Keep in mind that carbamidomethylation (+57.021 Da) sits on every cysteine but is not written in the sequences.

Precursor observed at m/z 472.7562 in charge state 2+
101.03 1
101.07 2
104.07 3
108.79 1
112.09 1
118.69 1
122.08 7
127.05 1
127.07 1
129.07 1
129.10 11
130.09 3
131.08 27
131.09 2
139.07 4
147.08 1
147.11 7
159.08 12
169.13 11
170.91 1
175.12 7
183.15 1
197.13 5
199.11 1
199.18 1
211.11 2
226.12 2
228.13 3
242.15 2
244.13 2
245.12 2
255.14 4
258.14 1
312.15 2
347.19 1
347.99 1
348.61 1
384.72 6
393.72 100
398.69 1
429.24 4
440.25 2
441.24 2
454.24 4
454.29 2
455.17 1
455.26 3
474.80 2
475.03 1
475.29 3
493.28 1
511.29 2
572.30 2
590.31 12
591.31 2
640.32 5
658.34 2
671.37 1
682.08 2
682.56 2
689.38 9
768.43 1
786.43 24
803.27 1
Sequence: SAPVDKAEK
Est. probability: 99%
Modified residues: none; Elemental formula: C40H69N11O15; Mass error: +0.4 ppm; Bonds covered: 7 of 8; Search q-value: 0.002; Observed mass: 943.498 Da; Residues whose order the peaks leave open: A7-E8
Labelled peaks: 147.11 (y1) | 347.19 (y3) | 475.29 (y4) | 590.31 (y5) | 689.38 (y6) | 786.43 (y7) | 393.72 (y7^2) | 429.24 (y8^2) | 159.08 (b2) | 129.10 (y1-H2O) | 130.09 (y1-NH3) | 258.14 (y2-H2O) | 572.30 (y5-H2O) | 671.37 (y6-H2O) | 384.72 (y7-H2O^2) | 131.08 (a2) | 228.13 (a3) | 169.13 (int(PV-CO)) | 197.13 (int(PV)) | 244.13 (int(DK)) | 312.15 (int(PVD)) | 440.25 (int(PVDK)) | 511.29 (int(PVDKA)) | 640.32 (int(PVDKAE))

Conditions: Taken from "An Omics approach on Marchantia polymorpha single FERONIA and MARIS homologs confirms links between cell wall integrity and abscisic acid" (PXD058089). The biological material was derived from Marchantia polymorpha. Recorded for this sample: run type: fraction series; material: thallus with rhizoids; pooled conditions: Tak-1, Tak-2, Mpfer-1, Mpmri-1; extract: strong cation exchange fractionation; fraction: SCX fraction 6. The digesting enzyme was trypsin. Setup: Q Exactive Plus, HCD.